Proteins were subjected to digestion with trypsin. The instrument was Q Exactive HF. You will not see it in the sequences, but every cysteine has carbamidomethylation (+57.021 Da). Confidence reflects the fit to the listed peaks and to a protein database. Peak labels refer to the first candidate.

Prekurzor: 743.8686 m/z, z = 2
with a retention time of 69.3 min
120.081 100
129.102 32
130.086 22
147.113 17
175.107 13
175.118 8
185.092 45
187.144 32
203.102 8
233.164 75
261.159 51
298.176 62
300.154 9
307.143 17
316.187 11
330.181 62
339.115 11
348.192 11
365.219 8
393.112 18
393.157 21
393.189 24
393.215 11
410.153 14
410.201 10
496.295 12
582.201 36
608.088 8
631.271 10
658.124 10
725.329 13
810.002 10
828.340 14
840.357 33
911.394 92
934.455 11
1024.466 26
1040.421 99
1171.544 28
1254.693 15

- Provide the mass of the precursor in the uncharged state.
  Take the m/z, subtract 1.00728, multiply what remains by 2, and you get 1485.723 Da.

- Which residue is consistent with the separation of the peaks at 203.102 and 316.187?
  The interval measures 113.085 and matches leucine or isoleucine (L/I), residue mass 113.084.

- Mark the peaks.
  m/z 147.113: y1 +K
m/z 365.219: y3 +FA
m/z 725.329: y6 +MND
m/z 840.357: y7 +D
m/z 911.394: y8 +A
m/z 1171.544: y10 +FL
m/z 203.102: b2 +TT
m/z 316.187: b3 +L
m/z 129.102: y1-H2O
m/z 130.086: y1-NH3
m/z 348.192: y3-NH3
m/z 185.092: b2-H2O
m/z 298.176: b3-H2O
m/z 175.107: a2
m/z 233.164: LF-CO internal
m/z 261.159: LF internal
m/z 300.154: LAD internal
m/z 120.081: imm. F

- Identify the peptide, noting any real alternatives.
  1) TTLFLADMNDFAK 0.90

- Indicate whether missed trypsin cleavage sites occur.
  Missed sites: 0.